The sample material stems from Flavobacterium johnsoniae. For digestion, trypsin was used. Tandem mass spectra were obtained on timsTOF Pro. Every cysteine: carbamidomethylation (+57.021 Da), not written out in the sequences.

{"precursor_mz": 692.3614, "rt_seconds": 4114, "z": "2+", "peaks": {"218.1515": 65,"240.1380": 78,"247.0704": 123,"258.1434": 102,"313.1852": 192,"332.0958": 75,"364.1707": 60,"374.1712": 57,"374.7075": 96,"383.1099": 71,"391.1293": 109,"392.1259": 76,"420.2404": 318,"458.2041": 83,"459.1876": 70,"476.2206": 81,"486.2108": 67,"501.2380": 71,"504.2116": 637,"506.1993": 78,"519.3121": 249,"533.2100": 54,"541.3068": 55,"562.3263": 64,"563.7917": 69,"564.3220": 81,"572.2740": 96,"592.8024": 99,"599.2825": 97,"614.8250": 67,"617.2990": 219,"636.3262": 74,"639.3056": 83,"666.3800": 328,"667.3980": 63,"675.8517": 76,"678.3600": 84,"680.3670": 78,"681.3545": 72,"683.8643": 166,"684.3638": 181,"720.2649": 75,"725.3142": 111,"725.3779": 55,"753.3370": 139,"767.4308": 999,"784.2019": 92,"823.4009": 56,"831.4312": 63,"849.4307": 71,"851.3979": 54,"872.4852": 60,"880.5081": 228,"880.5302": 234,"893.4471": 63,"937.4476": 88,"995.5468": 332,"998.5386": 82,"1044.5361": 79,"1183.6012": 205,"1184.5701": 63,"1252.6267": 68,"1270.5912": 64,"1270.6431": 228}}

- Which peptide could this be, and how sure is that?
  ISGMDITFVTTAK
Posterior probability: 0.99

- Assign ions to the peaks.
  y2 = 218.15, b3-H2O = 240.14, b3 = 258.14, int SGMD = 391.13, y4 = 420.24, b5-H2O = 486.21, b5 = 504.21, y5 = 519.31, y10++ = 563.79, b6-H2O = 599.28, b6 = 617.30, y6 = 666.38, y7 = 767.43, y8 = 880.51, y9 = 995.55, y11 = 1183.60, y12-H2O = 1252.63, y12 = 1270.64

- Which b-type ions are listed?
  b3, b5 and b6.

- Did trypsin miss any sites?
  No missed sites.

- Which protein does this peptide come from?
  Large ribosomal subunit protein uL5 (rplE, A5FMY8), residues 152 to 164.

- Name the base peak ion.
  m/z 767.4308 corresponds to y7, i.e. the last 7 residues (TFVTTAK), charge 1+.